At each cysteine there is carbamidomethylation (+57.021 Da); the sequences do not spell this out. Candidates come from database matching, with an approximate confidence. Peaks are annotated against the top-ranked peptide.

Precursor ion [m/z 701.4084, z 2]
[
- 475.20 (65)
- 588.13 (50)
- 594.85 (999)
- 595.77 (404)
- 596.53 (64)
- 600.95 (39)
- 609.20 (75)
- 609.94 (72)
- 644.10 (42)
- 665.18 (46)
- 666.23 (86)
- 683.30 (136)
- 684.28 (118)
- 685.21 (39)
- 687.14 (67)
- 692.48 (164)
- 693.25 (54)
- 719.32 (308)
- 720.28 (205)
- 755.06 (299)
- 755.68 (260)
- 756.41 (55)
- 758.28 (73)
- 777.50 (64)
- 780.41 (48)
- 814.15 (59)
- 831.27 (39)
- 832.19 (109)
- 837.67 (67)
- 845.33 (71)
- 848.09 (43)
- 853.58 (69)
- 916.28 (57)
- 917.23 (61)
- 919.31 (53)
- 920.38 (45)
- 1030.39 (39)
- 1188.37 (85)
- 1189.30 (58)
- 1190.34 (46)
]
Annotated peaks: 475.20 y4, 719.32 y6, 832.19 y7, 919.31 y8, 683.30 b7, 780.41 b8, 1030.39 y9-NH3, 665.18 b7-H2O, 666.23 b7-NH3 or y12++, 692.48 p-H2O++
Best hit: AILGQSIPFQSLK
Confidence in the match: high, 99%
Mods: none; Error: -0.4 ppm; Explained intensity: 22%; Cleavages seen: 5 of 12; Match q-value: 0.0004; Observed mass: 1400.802 Da; Order not shown by the fragments: A1-Q5, Q10-K13

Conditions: Proteolytic enzyme: trypsin. Fragmentation: CID. The fragment scans are low resolution (about ±0.5 m/z).